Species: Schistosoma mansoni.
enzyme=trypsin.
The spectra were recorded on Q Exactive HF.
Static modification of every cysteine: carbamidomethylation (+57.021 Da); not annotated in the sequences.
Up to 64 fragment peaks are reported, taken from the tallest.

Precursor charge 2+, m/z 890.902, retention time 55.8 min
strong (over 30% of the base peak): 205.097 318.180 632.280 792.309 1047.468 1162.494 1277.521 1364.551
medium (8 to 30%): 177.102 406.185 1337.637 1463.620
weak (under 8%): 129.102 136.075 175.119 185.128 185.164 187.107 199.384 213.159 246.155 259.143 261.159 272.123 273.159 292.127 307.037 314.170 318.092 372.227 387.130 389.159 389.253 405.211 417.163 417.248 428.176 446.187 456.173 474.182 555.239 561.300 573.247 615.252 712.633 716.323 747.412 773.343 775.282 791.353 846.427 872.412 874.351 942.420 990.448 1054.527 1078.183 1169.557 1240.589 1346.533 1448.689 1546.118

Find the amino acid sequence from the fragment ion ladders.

The neutral mass calculated from the precursor m/z 890.902 and charge 2+ is 1779.789 Da.

y series, C-terminal end first, starting from the mass of water plus a proton (19.018):
y1 175.119: +156.101 = R
y2 246.155: +71.036 = A
y3 406.185: +160.030 = C(+57.02)
y5 632.280: +226.095 = tentatively E + P, order unknown
y6 792.309: +160.029 = C(+57.02)
y8 990.448: +198.139 = possibly V + V
y9 1047.468: +57.020 = G
y10 1162.494: +115.026 = D
y11 1277.521: +115.027 = D
y12 1364.551: +87.030 = S
y13 1463.620: +99.069 = V
MH+ minus the last y ion: 317.18 = a stretch of undetermined residues

b series, reading in from the N-terminus, initial value a proton (1.007):
b2 205.097: +204.090 = tentatively F + G, order unknown
b3 318.180: +113.083 = L/I
b4 417.248: +99.068 = V
b ion 791.353: +374.105 = a stretch of undetermined residues

Sequence with mass gaps: <204.090>LVSDDG<198.139>C<226.095>CAR. L is written for L/I.

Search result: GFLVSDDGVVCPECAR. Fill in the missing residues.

204.090: GF, 204.090 by calculation
198.139: VV, 198.137 by calculation
226.095: PE, 226.095 by calculation
Whole peptide: calculated 1779.792 Da, measured 1779.789.

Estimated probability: 99%
Annotation: 175.12: y1+, 177.10: a2+, 185.16: internal-LV-CO, 187.11: internal-VS, 205.10: b2+, 213.16: internal-LV, 246.16: y2+, 261.16: internal-FL, 272.12: internal-DGV, 318.09: internal-SDD, 318.18: b3+, 387.13: internal-CPE, 389.16: y3-NH3+, 389.25: a4+, 406.19: y3+, 417.16: internal-VSDD, 417.25: b4+, 615.25: y5-NH3+, 632.28: y5+, 716.32: b7-H2O+, 773.34: b8-H2O+, 775.28: y6-NH3+, 791.35: b8+, 792.31: y6+, 872.41: b9-H2O+, 874.35: y7-NH3+, 990.45: y8+, 1047.47: y9+, 1162.49: y10+, 1277.52: y11+, 1346.53: y12-H2O+, 1364.55: y12+, 1463.62: y13+